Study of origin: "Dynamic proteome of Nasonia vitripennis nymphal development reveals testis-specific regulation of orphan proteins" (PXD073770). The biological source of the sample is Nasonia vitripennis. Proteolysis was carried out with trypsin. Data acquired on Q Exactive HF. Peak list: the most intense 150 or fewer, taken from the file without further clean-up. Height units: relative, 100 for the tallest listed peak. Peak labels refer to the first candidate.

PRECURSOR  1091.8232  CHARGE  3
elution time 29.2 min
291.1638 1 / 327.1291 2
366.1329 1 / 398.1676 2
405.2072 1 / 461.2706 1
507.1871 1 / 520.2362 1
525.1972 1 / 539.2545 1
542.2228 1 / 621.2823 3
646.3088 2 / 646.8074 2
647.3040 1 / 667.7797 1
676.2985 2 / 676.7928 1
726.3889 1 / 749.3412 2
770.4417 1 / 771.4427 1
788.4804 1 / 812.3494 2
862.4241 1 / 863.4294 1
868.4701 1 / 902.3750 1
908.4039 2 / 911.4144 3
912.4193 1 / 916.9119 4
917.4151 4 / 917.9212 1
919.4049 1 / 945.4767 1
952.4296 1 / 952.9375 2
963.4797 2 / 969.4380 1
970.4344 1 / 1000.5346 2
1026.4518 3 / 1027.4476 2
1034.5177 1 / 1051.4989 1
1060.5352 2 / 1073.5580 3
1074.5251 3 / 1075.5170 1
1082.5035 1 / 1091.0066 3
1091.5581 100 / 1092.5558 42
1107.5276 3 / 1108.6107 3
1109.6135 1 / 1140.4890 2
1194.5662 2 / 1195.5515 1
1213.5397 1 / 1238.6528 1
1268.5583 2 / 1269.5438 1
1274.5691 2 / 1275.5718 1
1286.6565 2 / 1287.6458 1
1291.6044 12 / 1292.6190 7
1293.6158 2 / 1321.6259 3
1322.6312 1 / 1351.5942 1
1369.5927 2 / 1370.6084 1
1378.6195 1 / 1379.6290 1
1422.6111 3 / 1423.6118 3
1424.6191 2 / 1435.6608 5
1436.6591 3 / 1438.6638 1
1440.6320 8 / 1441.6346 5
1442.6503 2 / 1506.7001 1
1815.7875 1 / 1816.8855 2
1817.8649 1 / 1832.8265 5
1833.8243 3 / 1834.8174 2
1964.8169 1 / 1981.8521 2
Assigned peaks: 291.1638 [y3 +GSK] | 405.2072 [y4 +N] | 520.2362 [y5 +D] | 621.2823 [y6 +T] | 749.3412 [y7 +Q] | 862.4241 [y8 +L] | 963.4797 [y9 +T] | 1107.5276 [y11 +GS] | 1194.5662 [y12 +S] | 1291.6044 [y13 +P] | 646.3088 [y13++] | 1378.6195 [y14 +S] | 1435.6608 [y15 +G] | 1506.7001 [y16 +A] | 952.9375 [y20++] | 539.2545 [b5] | 812.3494 [b8 +SGE] | 911.4144 [b9 +V] | 1026.4518 [b10 +D] | 1140.4890 [b11 +N] | 1268.5583 [b12 +Q] | 1369.5927 [b13 +T] | 1440.6320 [b14 +A] | 945.4767 [y9-H2O] | 1274.5691 [y13-NH3] | 1815.7875 [y19-H2O] | 908.4039 [y19-H2O++] | 398.1676 [b8-NH3++] | 1351.5942 [b13-H2O] | 676.2985 [b13-H2O++] | 1422.6111 [b14-H2O] | 1964.8169 [b20-H2O] | 646.8074 [y13++ M+1] | 647.3040 [y13++ M+2] | 863.4294 [y8 M+1] | 912.4193 [b9 M+1] | 1027.4476 [b10 M+1] | 1275.5718 [y13-NH3 M+1] | 1292.6190 [y13 M+1] | 1293.6158 [y13 M+2] | 1379.6290 [y14 M+1] | 1423.6118 [b14-H2O M+1] | 1424.6191 [b14-H2O M+2] | 1436.6591 [y15 M+1] | 1441.6346 [b14 M+1] | 1442.6503 [b14 M+2]
Peptide call: NISHSSGEVDNQTAPDDAGSPSGSTLQTDNGSK (confidence 90%)
Molecular formula: C129H205N41O59
Calculated mass: 3272.4301 Da
Mass error: +5.4 ppm
Explained intensity: 33%
Bonds covered: 21 of 32
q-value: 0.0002
Observed mass: 3272.448 Da
Order taken from the database: N1-S5, S6-E8, P15-D17, G23-S24, G31-K33